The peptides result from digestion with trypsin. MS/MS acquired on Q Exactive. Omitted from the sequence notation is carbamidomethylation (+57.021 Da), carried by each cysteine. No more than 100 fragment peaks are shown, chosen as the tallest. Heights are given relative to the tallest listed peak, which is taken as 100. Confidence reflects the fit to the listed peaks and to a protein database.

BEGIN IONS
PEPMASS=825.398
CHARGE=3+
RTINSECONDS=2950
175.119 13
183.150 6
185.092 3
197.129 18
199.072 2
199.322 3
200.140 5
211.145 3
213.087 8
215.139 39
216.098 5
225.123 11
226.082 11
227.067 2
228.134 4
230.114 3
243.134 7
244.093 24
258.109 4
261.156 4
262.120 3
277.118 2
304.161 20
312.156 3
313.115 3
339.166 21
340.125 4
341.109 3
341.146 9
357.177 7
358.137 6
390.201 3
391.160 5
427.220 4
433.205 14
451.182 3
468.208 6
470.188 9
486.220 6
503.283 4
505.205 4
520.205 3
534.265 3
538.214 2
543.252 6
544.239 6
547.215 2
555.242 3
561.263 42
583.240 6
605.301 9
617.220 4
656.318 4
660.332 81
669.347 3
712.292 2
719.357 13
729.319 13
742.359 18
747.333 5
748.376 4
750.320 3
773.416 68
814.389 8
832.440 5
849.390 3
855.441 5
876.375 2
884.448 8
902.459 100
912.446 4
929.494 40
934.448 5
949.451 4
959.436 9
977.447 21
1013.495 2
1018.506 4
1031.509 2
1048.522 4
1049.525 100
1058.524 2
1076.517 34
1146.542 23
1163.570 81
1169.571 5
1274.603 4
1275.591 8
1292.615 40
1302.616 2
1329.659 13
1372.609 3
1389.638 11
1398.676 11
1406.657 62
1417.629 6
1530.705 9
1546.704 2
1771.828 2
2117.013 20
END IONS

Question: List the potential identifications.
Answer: {"NLGAYHGTYVPDQEPISEIENK": 0.99}

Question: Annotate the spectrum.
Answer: [(200.14, "a2"), (228.13, "b2"), (261.16, "y2"), (339.17, "b4-NH3"), (390.20, "y3"), (503.28, "y4"), (656.32, "b6"), (719.36, "y6"), (814.39, "b8"), (832.44, "y7"), (929.49, "y8"), (949.45, "a9"), (959.44, "b9-H2O"), (977.45, "b9"), (1048.52, "a10"), (1076.52, "b10"), (1169.57, "y10-NH3"), (1398.68, "y12")]
Likely also present: EINENFEIVQEER, charge 2, m/z 824.90; its peaks: y1 175.12, b2 243.13, y2 304.16, b3 357.18, y3 433.21, b4 486.22, y4 561.26, y5 660.33, b6 747.33, y6 773.42, b7 876.38, y7 902.46, y8 1049.53, y9 1163.57, y10 1292.62, y11 1406.66